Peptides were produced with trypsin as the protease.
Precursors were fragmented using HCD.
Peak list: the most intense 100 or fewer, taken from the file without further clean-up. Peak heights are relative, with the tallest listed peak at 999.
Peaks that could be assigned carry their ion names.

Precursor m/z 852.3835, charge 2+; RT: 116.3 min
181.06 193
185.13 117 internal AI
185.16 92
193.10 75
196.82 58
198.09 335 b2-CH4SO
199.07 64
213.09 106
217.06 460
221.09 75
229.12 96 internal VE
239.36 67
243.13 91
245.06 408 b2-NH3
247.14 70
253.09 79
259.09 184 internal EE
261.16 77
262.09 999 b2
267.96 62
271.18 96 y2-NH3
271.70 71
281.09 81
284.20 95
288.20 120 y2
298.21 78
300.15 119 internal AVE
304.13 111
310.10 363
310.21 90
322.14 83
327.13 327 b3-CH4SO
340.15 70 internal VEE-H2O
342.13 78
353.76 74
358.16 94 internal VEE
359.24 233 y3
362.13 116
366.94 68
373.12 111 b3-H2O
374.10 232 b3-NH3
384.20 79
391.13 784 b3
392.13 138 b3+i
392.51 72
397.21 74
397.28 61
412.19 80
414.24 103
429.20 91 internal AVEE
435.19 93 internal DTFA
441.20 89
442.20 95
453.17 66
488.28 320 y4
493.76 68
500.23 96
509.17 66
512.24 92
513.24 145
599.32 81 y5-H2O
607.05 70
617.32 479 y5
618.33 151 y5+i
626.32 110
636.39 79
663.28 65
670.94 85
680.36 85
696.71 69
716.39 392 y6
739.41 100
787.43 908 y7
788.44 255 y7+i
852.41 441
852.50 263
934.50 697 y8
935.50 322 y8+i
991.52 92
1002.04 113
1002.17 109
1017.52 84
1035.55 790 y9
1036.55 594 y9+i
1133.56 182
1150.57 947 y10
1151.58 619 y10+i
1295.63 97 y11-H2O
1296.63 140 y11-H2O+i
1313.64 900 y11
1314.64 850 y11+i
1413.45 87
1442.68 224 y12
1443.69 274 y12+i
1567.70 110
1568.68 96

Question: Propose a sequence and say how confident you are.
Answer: M(ox)NEYDTFAVEEAIR (firm, 99%)

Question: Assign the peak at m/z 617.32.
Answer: The peak at m/z 617.32 belongs to y5, i.e. the last 5 residues (EEAIR), charge 1+.

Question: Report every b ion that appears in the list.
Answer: b2 and b3.

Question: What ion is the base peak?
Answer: Peak m/z 262.09 -> b2: the first 2 residues (MN), charge 1+.

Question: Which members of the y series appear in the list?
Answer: y2, y3, y4, y5, y6, y7, y8, y9, y10, y11 and y12.